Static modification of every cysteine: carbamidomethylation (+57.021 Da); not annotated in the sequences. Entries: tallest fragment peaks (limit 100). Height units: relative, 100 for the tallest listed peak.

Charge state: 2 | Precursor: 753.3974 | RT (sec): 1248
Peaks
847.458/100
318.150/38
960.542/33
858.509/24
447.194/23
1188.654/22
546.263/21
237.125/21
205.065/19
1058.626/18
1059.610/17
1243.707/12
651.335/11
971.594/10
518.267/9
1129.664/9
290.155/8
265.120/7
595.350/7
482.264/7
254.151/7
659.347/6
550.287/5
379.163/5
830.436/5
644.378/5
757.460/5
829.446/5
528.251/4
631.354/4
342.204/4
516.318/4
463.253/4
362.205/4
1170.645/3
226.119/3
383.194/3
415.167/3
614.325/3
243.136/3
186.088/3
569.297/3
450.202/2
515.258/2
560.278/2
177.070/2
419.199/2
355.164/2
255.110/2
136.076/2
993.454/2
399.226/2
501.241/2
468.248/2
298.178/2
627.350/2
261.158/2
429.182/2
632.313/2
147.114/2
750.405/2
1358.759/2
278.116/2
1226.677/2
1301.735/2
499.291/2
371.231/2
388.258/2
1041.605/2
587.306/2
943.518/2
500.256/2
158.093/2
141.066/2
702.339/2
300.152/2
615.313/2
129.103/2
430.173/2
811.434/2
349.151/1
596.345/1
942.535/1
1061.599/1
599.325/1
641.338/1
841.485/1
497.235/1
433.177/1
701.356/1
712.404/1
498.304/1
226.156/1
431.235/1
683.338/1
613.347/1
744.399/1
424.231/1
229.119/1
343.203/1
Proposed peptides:
1. M[Oxidation]GLEVIPVTSTTNK (99%)
Modified residues: oxidation on M1; Calculated monoisotopic mass: 1504.7807 Da; Matched intensity: 67%; Source protein: Pre-mRNA 3'-end-processing factor FIP1 (FIP1L1, Q6UN15); Protein positions: 197-210; Organism: Homo sapiens; Precursor neutral mass: 1504.780 Da; Residues the ladder does not order: none
Fragment ions:
| m/z | ion |
|---|---|
| 129.103 | y1-H2O |
| 141.066 | b2-CH4SO |
| 147.114 | y1 |
| 177.070 | a2 |
| 205.065 | b2 |
| 229.119 | internal EV |
| 243.136 | internal LE |
| 254.151 | b3-CH4SO |
| 261.158 | y2 |
| 290.155 | a3 |
| 298.178 | internal PVT |
| 318.150 | b3 |
| 342.204 | internal LEV |
| 362.205 | y3 |
| 383.194 | b4-CH4SO |
| 399.226 | internal GLEV |
| 419.199 | a4 |
| 424.231 | y8++ |
| 429.182 | b4-H2O |
| 447.194 | b4 |
| 463.253 | y4 |
| 482.264 | b5-CH4SO |
| 518.267 | a5 |
| 528.251 | b5-H2O |
| 546.263 | b5 |
| 550.287 | y5 |
| 587.306 | internal PVTSTT |
| 595.350 | b6-CH4SO |
| 631.354 | a6 |
| 641.338 | b6-H2O |
| 651.335 | y6 |
| 659.347 | b6 |
| 744.399 | parent-H2O++ |
| 750.405 | y7 |
| 829.446 | y8-H2O |
| 830.436 | y8-NH3 |
| 847.458 | y8 |
| 942.535 | y9-H2O |
| 943.518 | y9-NH3 |
| 960.542 | y9 |
| 1041.605 | y10-H2O |
| 1059.610 | y10 |
| 1170.645 | y11-H2O |
| 1188.654 | y11 |
| 1301.735 | y12 |
| 1358.759 | y13 |

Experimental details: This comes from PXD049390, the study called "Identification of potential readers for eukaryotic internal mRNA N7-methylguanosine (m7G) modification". In terms of species, the sample is from Homo sapiens. Sample details: strain: HepG2; material: cell lysate; extract: biotinylated RNA probe streptavidin pull-down; fraction: gel band 04. Proteins were proteolysed with trypsin. Note that the instrument was Orbitrap Fusion Lumos.